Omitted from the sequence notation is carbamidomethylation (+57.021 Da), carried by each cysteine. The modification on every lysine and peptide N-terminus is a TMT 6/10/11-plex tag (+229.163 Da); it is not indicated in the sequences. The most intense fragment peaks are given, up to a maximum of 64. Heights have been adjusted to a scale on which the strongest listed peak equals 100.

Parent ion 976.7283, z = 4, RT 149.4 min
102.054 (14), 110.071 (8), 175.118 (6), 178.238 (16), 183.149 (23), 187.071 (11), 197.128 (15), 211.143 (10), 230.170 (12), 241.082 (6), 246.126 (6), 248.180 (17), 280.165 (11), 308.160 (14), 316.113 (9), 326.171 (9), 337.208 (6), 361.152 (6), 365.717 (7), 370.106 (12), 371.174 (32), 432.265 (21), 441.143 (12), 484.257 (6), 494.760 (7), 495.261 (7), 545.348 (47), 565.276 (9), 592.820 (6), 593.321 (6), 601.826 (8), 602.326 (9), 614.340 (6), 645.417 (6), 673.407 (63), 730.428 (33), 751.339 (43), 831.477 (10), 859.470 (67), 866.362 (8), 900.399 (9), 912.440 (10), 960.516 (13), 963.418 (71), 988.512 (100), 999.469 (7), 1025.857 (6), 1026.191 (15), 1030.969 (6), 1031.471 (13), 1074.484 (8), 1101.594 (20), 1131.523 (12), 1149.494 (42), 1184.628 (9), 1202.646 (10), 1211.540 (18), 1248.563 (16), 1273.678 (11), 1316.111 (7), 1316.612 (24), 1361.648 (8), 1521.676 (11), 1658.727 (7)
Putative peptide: TTIQGEEITAPICISPTGFHCLVWPDGEMSTAR (0.99)
Monoisotopic mass: 3902.8844 Da
Mass error: -0.1 ppm
Explained intensity: 74%
Organism: Felis catus
Precursor neutral mass: 3902.884 Da
Identified fragments:
ion	m/z
imm(E)	102.054
imm(H)	110.071
y1	175.118
int(PI-CO)	183.149
int(GE)	187.071
int(PI)	211.143
whole tag	230.170
int(GEE)	316.113
int(CIS)	361.152
int(PIC)	371.174
b2	432.265
int(PICI)	484.257
b3	545.348
y5	565.276
b4	673.407
b5	730.428
y7	751.339
a6	831.477
b6	859.470
y8	866.362
a7	960.516
y9	963.418
b7	988.512
y18 2+	1030.969
y18 2+ M+1	1031.471
y19 2+	1074.484
b8	1101.594
y10	1149.494
b9-H2O	1184.628
b9	1202.646
y11	1248.563
b10	1273.678
y23 2+	1316.111
y12	1361.648
y13	1521.676
y14	1658.727

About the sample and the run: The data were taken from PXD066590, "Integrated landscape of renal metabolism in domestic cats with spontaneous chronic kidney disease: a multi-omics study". Sample: Felis catus. Recorded for this sample: material: kidney cortex. Peptides were produced with trypsin as the protease. Instrument of acquisition: Orbitrap Fusion Lumos.